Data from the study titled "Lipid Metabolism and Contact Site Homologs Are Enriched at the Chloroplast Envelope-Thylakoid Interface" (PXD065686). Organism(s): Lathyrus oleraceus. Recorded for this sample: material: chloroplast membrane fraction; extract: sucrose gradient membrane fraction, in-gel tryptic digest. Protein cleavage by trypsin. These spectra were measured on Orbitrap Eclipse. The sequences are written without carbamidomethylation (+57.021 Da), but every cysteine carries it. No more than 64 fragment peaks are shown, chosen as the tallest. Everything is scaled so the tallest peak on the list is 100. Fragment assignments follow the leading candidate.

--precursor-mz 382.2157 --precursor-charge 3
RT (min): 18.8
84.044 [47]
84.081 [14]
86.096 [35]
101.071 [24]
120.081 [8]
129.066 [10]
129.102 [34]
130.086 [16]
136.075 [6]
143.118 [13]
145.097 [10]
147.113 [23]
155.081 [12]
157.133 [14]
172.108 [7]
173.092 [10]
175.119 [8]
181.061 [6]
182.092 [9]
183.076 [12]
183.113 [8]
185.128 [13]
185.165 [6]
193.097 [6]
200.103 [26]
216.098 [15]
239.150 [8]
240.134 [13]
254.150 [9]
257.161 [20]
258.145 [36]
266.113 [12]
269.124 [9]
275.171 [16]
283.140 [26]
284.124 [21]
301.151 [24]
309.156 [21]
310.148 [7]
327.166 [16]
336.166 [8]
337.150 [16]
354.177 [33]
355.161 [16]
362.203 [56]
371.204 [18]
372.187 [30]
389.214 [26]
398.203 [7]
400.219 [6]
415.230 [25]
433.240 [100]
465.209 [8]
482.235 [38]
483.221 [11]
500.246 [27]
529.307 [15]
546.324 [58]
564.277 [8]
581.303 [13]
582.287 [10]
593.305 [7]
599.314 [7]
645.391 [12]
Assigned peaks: [(147.113, "y1 +K"), (275.171, "y2 +Q"), (362.203, "y3 +S"), (433.240, "y4 +A"), (546.324, "y5 +L"), (645.391, "y6 +V"), (200.103, "b2 +QA"), (301.151, "b3 +T"), (372.187, "b4 +A"), (500.246, "b5 +Q"), (599.314, "b6 +V"), (129.102, "y1-18"), (130.086, "y1-17"), (257.161, "y2-18"), (258.145, "y2-17"), (173.092, "y3-17^2"), (415.230, "y4-18"), (182.092, "b2-18"), (183.076, "b2-17"), (283.140, "b3-18"), (284.124, "b3-17"), (354.177, "b4-18"), (355.161, "b4-17"), (482.235, "b5-18"), (483.221, "b5-17"), (581.303, "b6-18"), (582.287, "b6-17"), (101.071, "a1"), (172.108, "a2"), (157.133, "LA-28 internal"), (185.128, "LA internal"), (216.098, "SQ internal"), (400.219, "TAQV internal"), (84.044, "immonium Q-17"), (84.081, "immonium K-17"), (86.096, "immonium L/I")]
Shortlist:
1. QATAQVLASQK	99%
Modified residues: none
Elemental formula: C48H85N15O17
Calculated monoisotopic mass: 1143.6248 Da
Error: +0.4 ppm
Cleavages seen: 9 of 10
From protein: Membrane-associated protein VIPP1, chloroplastic (VIPP1, Q03943)
Order taken from the database: Q1-A2